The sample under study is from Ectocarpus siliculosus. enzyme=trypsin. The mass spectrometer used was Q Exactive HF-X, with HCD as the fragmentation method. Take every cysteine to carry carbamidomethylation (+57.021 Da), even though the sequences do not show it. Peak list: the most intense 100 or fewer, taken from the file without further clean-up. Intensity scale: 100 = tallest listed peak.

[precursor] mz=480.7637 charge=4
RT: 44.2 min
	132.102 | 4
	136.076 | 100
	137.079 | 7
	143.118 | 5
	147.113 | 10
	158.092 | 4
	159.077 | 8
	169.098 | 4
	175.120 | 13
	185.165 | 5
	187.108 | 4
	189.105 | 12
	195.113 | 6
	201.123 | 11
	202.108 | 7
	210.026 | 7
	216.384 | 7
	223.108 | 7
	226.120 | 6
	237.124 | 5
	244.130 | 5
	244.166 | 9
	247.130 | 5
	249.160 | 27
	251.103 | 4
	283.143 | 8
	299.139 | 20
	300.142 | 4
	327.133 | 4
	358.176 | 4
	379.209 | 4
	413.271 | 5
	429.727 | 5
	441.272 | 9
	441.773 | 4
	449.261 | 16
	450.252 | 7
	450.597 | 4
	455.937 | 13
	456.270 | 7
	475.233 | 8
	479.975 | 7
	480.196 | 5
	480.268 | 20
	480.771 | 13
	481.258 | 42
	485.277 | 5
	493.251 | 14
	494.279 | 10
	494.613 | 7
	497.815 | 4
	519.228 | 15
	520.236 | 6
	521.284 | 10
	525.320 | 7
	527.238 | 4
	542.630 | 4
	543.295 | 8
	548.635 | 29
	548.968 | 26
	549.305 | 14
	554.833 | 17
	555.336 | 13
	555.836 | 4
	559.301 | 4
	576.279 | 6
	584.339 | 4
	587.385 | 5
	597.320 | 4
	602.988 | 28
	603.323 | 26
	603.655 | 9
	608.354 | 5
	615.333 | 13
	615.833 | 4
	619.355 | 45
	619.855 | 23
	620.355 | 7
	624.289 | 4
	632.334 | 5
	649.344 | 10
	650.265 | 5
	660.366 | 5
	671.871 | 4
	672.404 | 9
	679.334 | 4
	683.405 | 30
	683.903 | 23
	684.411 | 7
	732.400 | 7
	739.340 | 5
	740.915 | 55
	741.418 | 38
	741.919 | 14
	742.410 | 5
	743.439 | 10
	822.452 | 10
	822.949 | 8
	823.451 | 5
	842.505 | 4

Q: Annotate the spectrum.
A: 525.320 y5, 441.272 y8++, 497.815 y9++, 554.833 y10++, 619.355 y11++, 683.405 y12++, 455.937 y12+++, 740.915 y13++, 494.279 y13+++, 822.452 y14++, 548.635 y14+++, 602.988 y15+++, 732.400 y13-NH3++, 249.160 a2, 195.113 int. PP, 201.123 int. VT, 244.130 int. DK, 299.139 int. YY-CO, 327.133 int. YY, 136.076 imm. Y, 137.079 imm. Y iso1, 300.142 int. YY-CO iso1, 441.773 y8++ iso1, 456.270 y12+++ iso1, 494.613 y13+++ iso1, 548.968 y14+++ iso1, 549.305 y14+++ iso2, 555.336 y10++ iso1, 555.836 y10++ iso2, 603.323 y15+++ iso1, 603.655 y15+++ iso2, 619.855 y11++ iso1, 620.355 y11++ iso2, 683.903 y12++ iso1, 684.411 y12++ iso2, 741.418 y13++ iso1, 741.919 y13++ iso2, 822.949 y14++ iso1, 823.451 y14++ iso2

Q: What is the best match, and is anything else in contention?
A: IYYDKENIVTRPPRVG, secure

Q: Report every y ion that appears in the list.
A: y5, y8, y9, y10, y11, y12, y13, y14 and y15.

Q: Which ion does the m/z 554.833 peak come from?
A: That peak, m/z 554.833, is y10++: the last 10 residues (NIVTRPPRVG), charge 2+.